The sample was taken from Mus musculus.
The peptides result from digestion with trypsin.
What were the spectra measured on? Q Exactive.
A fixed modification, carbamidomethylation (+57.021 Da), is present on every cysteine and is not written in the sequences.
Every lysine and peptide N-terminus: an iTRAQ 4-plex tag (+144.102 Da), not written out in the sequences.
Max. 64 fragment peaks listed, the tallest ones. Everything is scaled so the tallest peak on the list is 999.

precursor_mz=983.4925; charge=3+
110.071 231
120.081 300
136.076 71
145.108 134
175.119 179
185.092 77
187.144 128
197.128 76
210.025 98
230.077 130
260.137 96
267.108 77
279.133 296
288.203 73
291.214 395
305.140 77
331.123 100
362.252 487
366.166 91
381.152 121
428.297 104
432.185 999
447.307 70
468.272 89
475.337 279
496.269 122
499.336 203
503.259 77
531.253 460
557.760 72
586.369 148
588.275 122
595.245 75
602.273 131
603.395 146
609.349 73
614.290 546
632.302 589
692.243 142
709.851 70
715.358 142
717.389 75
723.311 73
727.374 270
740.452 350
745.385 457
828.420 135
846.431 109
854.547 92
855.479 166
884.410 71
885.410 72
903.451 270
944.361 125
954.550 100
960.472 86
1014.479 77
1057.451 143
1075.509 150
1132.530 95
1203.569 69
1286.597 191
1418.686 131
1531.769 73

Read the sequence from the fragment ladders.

Precursor m/z 983.4925 at 3+ works out to 2947.456 Da neutral mass.

Take water plus a proton (19.018) as the start and read the y series from the C-terminus:
y1 291.214: +272.196 = K(+144.10)
y2 362.252: +71.038 = A
y3 475.337: +113.085 = L/I
y4 603.395: +128.058 = Q
y5 740.452: +137.057 = H
y6 855.479: +115.027 = D
y7 954.550: +99.071 = V
y ion 1418.686: +464.136 = residues not identified by this step
y ion 1531.769: +113.083 = L/I
End of the y ladder to MH+: 1416.69 = residues not identified by this step

The b series goes from the N-terminus, and its starting value is a proton (1.007):
b1 260.137: +259.130 = D with the terminal +144.10
b3 432.185: +172.048 = a gap, perhaps D + G
b4 531.253: +99.068 = V
b5 632.302: +101.049 = T
b6 745.385: +113.083 = L/I
b7 846.431: +101.046 = T
b8 960.472: +114.041 = N
b9 1075.509: +115.037 = D
b10 1132.530: +57.021 = G
b11 1203.569: +71.039 = A

From b 1203.569, y 1531.769 and the neutral mass: 214.13 = a gap, perhaps L/I + T

Partial sequence: D{172.048}VTLTNDGA{214.13}L{464.136}VDHQLAK. Mass does not tell L from I, so L stands for either.

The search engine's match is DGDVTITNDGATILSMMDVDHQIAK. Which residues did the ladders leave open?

172.048: GD, 172.048 by calculation
214.13: TI, 214.132 by calculation
464.136: SMMD, 464.140 by calculation
Whole peptide: calculated 2947.451 Da, measured 2947.456.

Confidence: 99%
Assignments:
m/z 291.214: y1
m/z 362.252: y2
m/z 475.337: y3
m/z 603.395: y4
m/z 740.452: y5
m/z 855.479: y6
m/z 954.550: y7
m/z 1418.686: y11
m/z 709.851: y11^2
m/z 1531.769: y12
m/z 260.137: b1
m/z 432.185: b3
m/z 531.253: b4
m/z 632.302: b5
m/z 745.385: b6
m/z 846.431: b7
m/z 960.472: b8
m/z 1075.509: b9
m/z 1132.530: b10
m/z 1203.569: b11
m/z 586.369: y4-17
m/z 614.290: b5-18
m/z 727.374: b6-18
m/z 828.420: b7-18
m/z 1286.597: b12-18
m/z 503.259: a4
m/z 717.389: a6
m/z 230.077: ND internal
m/z 331.123: TND internal
m/z 381.152: DHQ internal
m/z 110.071: imm H
m/z 145.108: intact tag